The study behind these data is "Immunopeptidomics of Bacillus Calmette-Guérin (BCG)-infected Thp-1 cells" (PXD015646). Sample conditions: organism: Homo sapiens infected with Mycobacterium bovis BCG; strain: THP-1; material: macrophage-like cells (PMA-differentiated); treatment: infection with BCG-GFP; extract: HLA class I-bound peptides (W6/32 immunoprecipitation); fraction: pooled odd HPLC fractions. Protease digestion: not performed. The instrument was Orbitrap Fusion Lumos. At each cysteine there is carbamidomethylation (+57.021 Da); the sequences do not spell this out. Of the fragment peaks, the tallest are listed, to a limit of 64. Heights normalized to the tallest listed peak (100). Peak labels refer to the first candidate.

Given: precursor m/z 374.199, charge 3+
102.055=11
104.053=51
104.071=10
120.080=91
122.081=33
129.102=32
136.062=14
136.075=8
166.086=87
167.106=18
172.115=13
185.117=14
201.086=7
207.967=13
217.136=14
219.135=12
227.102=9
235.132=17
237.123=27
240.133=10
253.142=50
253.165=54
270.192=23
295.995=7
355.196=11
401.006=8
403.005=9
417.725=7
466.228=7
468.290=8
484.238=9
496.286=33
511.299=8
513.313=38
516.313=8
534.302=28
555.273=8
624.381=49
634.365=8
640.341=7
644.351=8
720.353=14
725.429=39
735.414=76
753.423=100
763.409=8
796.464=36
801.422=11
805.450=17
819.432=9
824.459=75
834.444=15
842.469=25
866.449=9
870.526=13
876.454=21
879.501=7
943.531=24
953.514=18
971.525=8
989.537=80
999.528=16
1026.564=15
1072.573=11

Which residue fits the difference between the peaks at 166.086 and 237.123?
The spacing of 71.037 matches alanine (A), whose residue mass is 71.037.

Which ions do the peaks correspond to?
166.086 [y1] | 237.123 [y2] | 720.353 [y6] | 876.454 [y7] | 989.537 [y8] | 971.525 [y8-H2O] | 866.449 [b7-H2O] | 217.136 [a2] | 355.196 [internal PEK] | 484.238 [internal PEKE] | 496.286 [internal LRPE] | 511.299 [internal RPEK] | 555.273 [internal PEKEA] | 102.055 [immonium E] | 104.053 [immonium M] | 120.080 [immonium F]

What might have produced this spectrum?
MLRPEKEAF - very strong, 98%